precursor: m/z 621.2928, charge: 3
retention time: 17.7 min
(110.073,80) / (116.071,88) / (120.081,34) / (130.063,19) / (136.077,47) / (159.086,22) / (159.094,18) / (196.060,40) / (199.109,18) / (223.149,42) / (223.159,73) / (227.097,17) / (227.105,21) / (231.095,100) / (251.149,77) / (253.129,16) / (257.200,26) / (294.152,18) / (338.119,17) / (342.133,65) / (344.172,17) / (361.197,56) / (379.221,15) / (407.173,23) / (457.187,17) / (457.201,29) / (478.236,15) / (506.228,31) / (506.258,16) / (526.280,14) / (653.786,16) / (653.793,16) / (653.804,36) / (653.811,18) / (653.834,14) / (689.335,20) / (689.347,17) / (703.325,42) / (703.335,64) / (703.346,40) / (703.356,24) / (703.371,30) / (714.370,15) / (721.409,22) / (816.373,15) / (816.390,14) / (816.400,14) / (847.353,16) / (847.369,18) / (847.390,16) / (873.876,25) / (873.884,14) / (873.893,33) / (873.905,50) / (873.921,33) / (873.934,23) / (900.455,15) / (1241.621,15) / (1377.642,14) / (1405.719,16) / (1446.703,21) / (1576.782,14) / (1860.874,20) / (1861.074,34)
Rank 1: HIQFTSWPDHGVPEDP (confidence 90%)
Mods: none
Explained intensity: 45%
Bonds covered: 7 of 15
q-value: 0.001
Source protein: Receptor-type tyrosine-protein phosphatase C (PTPRC, P08575)
Precursor neutral mass: 1860.857 Da
Residues the ladder does not order: H1-I2, Q3-F4, T5-S6, W7-G11, P13-E14
Matched peaks:
(110.073,80) = imm H / (116.071,88) = y1 / (120.081,34) = imm F / (130.063,19) = unknown / (136.077,47) = unknown / (159.086,22) = unknown / (159.094,18) = imm W / (196.060,40) = unknown / (199.109,18) = PE-CO internal / (223.149,42) = unknown / (223.159,73) = a2 / (227.097,17) = unknown / (227.105,21) = PE internal / (231.095,100) = y2 / (251.149,77) = b2 / (253.129,16) = unknown / (257.200,26) = unknown / (294.152,18) = unknown / (338.119,17) = unknown / (342.133,65) = y3-H2O / (344.172,17) = unknown / (361.197,56) = b3-H2O / (379.221,15) = unknown / (407.173,23) = unknown / (457.187,17) = y4 / (457.201,29) = unknown / (478.236,15) = unknown / (506.228,31) = unknown / (506.258,16) = unknown / (526.280,14) = b4 / (653.786,16) = unknown / (653.793,16) = unknown / (653.804,36) = b11 2+ / (653.811,18) = unknown / (653.834,14) = unknown / (689.335,20) = unknown / (689.347,17) = unknown / (703.325,42) = unknown / (703.335,64) = b12 2+ / (703.346,40) = unknown / (703.356,24) = unknown / (703.371,30) = unknown / (714.370,15) = b6 / (721.409,22) = unknown / (816.373,15) = unknown / (816.390,14) = b14 2+ / (816.400,14) = unknown / (847.353,16) = y8-H2O / (847.369,18) = unknown / (847.390,16) = unknown / (873.876,25) = unknown / (873.884,14) = unknown / (873.893,33) = b15 2+ / (873.905,50) = unknown / (873.921,33) = unknown / (873.934,23) = unknown / (900.455,15) = unknown / (1241.621,15) = unknown / (1377.642,14) = unknown / (1405.719,16) = unknown / (1446.703,21) = unknown / (1576.782,14) = unknown / (1860.874,20) = unknown / (1861.074,34) = unknown

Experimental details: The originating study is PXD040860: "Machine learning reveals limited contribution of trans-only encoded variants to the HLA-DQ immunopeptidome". Source species: Homo sapiens. The sample: run type: fraction series; strain: IHW09004; material: HLA-homozygous B lymphoblastoid cells; medium: RPMI with 15% fetal bovine serum and sodium pyruvate; extract: HLA-DQ-bound peptides (SPVL3 antibody affinity eluate); fraction: RP-HPLC fraction 22. No enzymatic digestion preceded the measurement of these peptides. For these measurements the instrument was TripleTOF 5600.